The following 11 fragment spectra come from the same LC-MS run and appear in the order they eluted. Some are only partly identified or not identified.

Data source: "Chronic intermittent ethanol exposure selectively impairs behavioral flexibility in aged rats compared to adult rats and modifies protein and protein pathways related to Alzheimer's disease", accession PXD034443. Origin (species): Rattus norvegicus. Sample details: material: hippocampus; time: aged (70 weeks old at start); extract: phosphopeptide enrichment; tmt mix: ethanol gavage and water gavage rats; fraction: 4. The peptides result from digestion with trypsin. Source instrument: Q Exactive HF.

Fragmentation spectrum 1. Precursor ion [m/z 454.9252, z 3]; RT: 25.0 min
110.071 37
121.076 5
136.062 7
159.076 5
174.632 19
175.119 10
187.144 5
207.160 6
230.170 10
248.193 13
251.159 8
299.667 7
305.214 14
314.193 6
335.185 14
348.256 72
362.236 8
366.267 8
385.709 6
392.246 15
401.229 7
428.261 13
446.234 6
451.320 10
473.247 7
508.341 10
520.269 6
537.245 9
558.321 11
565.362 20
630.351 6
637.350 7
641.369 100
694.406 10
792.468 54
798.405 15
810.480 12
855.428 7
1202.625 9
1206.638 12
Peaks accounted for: y(1) 451.320 | y(2) 508.341 | y(3) 565.362 | y(4) 694.406 | b(1) 392.246 | b(3) 2+ 299.667 | b(4) 2+ 335.185 | b(5) 798.405 | b(6) 855.428 | H immonium 110.071 | tag ion 305.214
Matches:
  [TMTpro]-SHS[Dehydrated]AEGGK[TMTpro]	strong, 85%
  something else	very weak, 15%
Precursor error: -0.8 ppm; Precursor neutral mass: 1361.754 Da

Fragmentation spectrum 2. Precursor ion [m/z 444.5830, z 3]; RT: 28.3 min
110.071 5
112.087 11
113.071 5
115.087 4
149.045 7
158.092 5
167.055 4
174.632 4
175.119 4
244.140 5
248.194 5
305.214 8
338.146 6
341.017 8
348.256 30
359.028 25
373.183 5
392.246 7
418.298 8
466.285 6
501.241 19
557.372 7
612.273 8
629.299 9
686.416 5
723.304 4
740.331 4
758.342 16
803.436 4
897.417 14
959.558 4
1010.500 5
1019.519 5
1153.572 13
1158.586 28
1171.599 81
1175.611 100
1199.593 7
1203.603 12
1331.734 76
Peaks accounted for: y(1) 175.119 | y(2) 244.140 | y(3) 373.183 | y(5) 501.241 | y(6) 629.299 | y(7) 758.342 | b(1) 418.298 | b(6) 959.558 | y(1)-NH3 158.092 | y(6)-NH3 612.273 | y(7)-H2O 740.331 | y(8)-NH3 897.417 | b(2)-NH3 557.372 | b(3)-NH3 686.416 | precursor 1331.734 | R-NH3 immonium 112.087 | tag ion 305.214
Matches:
  [TMTpro]-LREQGAES[Dehydrated]R	strong, 85%
  something else	very weak, 15%
Precursor error: -0.5 ppm; Precursor neutral mass: 1330.727 Da

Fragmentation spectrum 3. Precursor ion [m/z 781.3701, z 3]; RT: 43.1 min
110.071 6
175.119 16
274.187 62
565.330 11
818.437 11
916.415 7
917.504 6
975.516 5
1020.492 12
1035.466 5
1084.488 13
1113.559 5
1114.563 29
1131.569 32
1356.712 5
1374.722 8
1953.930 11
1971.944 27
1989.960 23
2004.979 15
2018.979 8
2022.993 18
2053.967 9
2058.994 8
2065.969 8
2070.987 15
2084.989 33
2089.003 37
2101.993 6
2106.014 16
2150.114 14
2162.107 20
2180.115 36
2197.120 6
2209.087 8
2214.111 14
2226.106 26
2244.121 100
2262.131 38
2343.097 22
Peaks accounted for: y(1) 175.119 | y(4) 565.330 | y(7) 916.415 | b(9) 1084.488 | y(7)-H3PO4 818.437 | y(8)-H3PO4 917.504 | y(13)-H3PO4 1374.722 | b(9)-CH4SO 1020.492 | H immonium 110.071
Matches:
  [TMTpro]-SM[Oxidation]GTGDSAGLEVPSS[Phospho]PHRR isolated at M+1	moderate, 70%
  [TMTpro]-SM[Oxidation]GTGDSAGLEVPS[Phospho]SPHRR isolated at M+1	very weak, 20%
Precursor neutral mass: 2341.088 Da (M+1 peak)

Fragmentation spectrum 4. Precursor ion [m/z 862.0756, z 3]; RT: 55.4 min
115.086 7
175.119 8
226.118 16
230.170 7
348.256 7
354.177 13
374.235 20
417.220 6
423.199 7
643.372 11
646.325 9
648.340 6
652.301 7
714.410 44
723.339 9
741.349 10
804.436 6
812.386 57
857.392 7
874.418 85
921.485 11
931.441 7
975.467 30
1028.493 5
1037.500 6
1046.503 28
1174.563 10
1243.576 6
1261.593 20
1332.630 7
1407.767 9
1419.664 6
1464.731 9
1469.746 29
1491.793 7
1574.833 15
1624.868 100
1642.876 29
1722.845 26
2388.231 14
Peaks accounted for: y(1) 175.119 | y(4) 417.220 | y(6) 646.325 | y(8) 874.418 | y(9) 975.467 | y(10) 1046.503 | y(11) 1174.563 | y(12) 1261.593 | y(13) 1332.630 | y(14) 1419.664 | b(4) 741.349 | b(5) 812.386 | b(7) 1037.500 | y(8)-NH3 857.392 | y(10)-H2O 1028.493 | y(12)-H2O 1243.576 | b(3)-H2O 652.301 | b(4)-H3PO4 643.372 | b(4)-H2O 723.339 | b(5)-H3PO4 714.410 | int PQ 226.118 | int PQQ 354.177
Matches:
  [TMTpro]-S[Phospho]PTAAPQQSASQATPMTQGQGR	very strong, 99%
Precursor error: -0.9 ppm; Precursor neutral mass: 2583.205 Da

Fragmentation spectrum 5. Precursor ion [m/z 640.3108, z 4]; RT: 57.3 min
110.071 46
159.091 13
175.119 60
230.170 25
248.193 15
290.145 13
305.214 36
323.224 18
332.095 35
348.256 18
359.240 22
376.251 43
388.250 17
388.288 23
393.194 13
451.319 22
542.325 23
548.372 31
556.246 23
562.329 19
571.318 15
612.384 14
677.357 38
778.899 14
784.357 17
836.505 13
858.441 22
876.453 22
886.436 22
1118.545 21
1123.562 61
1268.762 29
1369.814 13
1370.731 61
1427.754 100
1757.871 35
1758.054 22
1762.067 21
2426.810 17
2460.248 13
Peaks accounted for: y(1) 175.119 | y(2) 290.145 | y(4) 556.246 | y(6) 784.357 | y(9) 1370.731 | y(10) 1427.754 | y(11) 2+ 778.899 | b(1) 376.251 | b(2) 562.329 | b(3) 677.357 | a(1) 348.256 | H immonium 110.071 | W immonium 159.091 | tag ion 305.214
Matches:
  [TMTpro]-AWN[Deamidated]GS[Phospho]TEGPGK[TMTpro]VEHEDR	strong, 90%
Precursor error: +1.8 ppm; Precursor neutral mass: 2557.214 Da

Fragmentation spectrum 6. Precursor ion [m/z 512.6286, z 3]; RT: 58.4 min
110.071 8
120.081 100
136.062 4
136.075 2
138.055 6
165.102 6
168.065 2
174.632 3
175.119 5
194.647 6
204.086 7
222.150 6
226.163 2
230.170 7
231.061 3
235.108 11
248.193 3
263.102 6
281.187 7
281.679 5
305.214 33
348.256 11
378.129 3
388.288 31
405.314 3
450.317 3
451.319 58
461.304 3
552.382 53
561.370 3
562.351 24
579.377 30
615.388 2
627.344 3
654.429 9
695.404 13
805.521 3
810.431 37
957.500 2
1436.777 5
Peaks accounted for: y(1) 451.319 | y(1) 2+ 226.163 | y(2) 579.377 | b(3) 695.404 | b(4) 810.431 | b(5) 957.500 | y(2)-H2O 561.370 | y(2)-NH3 562.351 | y(2)-NH3 2+ 281.679 | a(1) 405.314 | a(2) 552.382 | int DD 231.061 | int FD-CO 235.108 | int FD 263.102 | int FDD 378.129 | F immonium 120.081 | tag ion 305.214
Matches:
  K[TMTpro]FDDFQK[TMTpro]	weak, 50%
  [TMTpro]-KFDDFQK[TMTpro]	very weak, 10%
  something else	weak, 40%
Precursor neutral mass: 1534.864 Da

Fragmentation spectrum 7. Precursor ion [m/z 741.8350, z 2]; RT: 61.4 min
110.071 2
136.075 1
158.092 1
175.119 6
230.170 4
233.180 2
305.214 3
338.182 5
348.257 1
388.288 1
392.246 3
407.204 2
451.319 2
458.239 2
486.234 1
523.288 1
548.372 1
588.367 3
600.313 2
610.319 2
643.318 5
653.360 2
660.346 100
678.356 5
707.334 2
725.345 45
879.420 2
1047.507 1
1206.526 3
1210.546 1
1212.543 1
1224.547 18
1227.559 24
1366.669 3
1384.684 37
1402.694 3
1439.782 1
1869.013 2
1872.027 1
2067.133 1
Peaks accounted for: y(1) 175.119 | y(2) 338.182 | b(1) 392.246 | b(2) 523.288 | b(3) 610.319 | b(4) 725.345 | b(6) 879.420 | y(1)-NH3 158.092 | y(3)-H3PO4 407.204 | y(6)-H3PO4 660.346 | b(4)-H2O 707.334 | b(8)-H3PO4 1047.507 | Y immonium 136.075 | tag ion 305.214
Matches:
  [TMTpro]-SMSDPGVS[Phospho]YR	very strong, 99%
Precursor error: +0.5 ppm; Precursor neutral mass: 1481.655 Da

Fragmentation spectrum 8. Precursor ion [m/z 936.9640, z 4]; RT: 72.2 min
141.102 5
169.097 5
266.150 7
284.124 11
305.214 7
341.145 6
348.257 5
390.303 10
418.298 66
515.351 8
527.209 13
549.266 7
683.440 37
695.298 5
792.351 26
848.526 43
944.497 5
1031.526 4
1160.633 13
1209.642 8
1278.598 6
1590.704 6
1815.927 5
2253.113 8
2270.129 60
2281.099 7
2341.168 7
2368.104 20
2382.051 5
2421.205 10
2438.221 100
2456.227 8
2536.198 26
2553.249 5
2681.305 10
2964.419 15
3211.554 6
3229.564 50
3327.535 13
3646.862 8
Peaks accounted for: y(5) 848.526 | y(19) 2368.104 | y(21) 2536.198 | y(30) 3327.535 | b(1) 418.298 | b(2) 515.351 | b(4) 683.440 | b(10) 1209.642 | y(9)-H3PO4 1160.633 | y(15)-H3PO4 1815.927 | y(19)-H3PO4 2270.129 | y(20)-H3PO4 2341.168 | y(21)-H3PO4 2438.221 | y(22)-H3PO4 2553.249 | y(24)-H3PO4 2681.305 | y(27)-H3PO4 2964.419 | y(30)-H3PO4 3229.564 | a(1) 390.303 | int PA-CO 141.102 | int PA 169.097 | int PPA 266.150 | int PAD 284.124 | int PADG 341.145 | int PADGAD 527.209 | int PPAPAD 549.266 | tag ion 305.214
Matches:
  [TMTpro]-LPPAPADGADPAPVEESEARPDGEGS[Phospho]PSK[TMTpro]GR	strong, 90%
Precursor error: -0.5 ppm; Precursor neutral mass: 3743.827 Da

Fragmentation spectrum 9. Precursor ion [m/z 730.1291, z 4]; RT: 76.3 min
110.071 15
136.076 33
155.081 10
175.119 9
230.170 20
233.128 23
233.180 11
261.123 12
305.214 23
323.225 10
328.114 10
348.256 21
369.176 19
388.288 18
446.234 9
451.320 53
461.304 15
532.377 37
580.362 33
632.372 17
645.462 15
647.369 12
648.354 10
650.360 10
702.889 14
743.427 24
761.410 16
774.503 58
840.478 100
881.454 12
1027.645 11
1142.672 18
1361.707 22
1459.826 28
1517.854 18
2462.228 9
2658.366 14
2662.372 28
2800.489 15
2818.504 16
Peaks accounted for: y(1) 451.320 | y(2) 580.362 | y(3) 743.427 | y(4) 840.478 | b(2) 532.377 | b(3) 645.462 | b(4) 774.503 | b(7) 1027.645 | b(8) 1142.672 | int PG 155.081 | int PY-CO 233.128 | int PY 261.123 | int DPD 328.114 | int PGVD 369.176 | Y immonium 136.076 | tag ion 305.214
Matches:
  VK[TMTpro]IEPGVDPDDTYNETPYEK[TMTpro]	strong, 90%
Precursor error: -0.6 ppm; Precursor neutral mass: 2916.487 Da

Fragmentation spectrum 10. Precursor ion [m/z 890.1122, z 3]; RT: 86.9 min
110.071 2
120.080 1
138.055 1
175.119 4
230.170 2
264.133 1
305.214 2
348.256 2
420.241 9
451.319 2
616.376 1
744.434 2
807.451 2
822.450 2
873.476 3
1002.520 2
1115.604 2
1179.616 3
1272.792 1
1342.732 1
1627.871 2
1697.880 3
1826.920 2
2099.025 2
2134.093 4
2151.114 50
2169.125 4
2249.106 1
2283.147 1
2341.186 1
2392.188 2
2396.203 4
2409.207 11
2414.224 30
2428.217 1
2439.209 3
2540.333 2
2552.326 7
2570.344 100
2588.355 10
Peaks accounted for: y(1) 175.119 | y(6) 616.376 | y(7) 744.434 | y(8) 873.476 | y(9) 1002.520 | y(10) 1115.604 | y(12) 1342.732 | y(14) 1627.871 | y(20) 2249.106 | b(1) 420.241 | y(20)-H3PO4 2151.114 | b(13)-H3PO4 1697.880 | b(14)-H3PO4 1826.920 | b(17)-H3PO4 2099.025 | b(19)-H3PO4 2283.147 | tag ion 305.214
Matches:
  [TMTpro]-DPAQS[Phospho]ASRENLLEEQGSIALR	moderate, 65%
  [TMTpro]-DPAQSAS[Phospho]RENLLEEQGSIALR	very weak, 30%
Precursor neutral mass: 2667.315 Da

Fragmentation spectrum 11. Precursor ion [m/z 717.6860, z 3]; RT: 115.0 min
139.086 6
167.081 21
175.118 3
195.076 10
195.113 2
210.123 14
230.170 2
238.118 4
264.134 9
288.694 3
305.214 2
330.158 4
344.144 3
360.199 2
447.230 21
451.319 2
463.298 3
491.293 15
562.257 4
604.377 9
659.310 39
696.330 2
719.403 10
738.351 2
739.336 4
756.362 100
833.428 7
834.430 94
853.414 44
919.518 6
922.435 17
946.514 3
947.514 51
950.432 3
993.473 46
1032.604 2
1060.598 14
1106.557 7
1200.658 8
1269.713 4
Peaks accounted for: y(1) 175.118 | y(4) 360.199 | y(5) 447.230 | y(6) 562.257 | y(7) 659.310 | y(7) 2+ 330.158 | y(8) 756.362 | y(9) 853.414 | b(1) 491.293 | b(2) 604.377 | b(3) 719.403 | b(4) 834.430 | b(5) 947.514 | b(6) 1060.598 | y(8)-H2O 738.351 | y(8)-NH3 739.336 | y(10)-H3PO4 922.435 | y(11)-H3PO4 993.473 | y(12)-H3PO4 1106.557 | b(8)-H3PO4 1200.658 | a(1) 463.298 | a(5) 919.518 | a(6) 1032.604 | int PP 195.113 | int LDD 344.144 | tag ion 305.214
Matches:
  [TMTpro]-WLDDLLAS[Phospho]PPPN[Deamidated]SGGAR	strong, 90%
Precursor error: -0.4 ppm; Precursor neutral mass: 2150.036 Da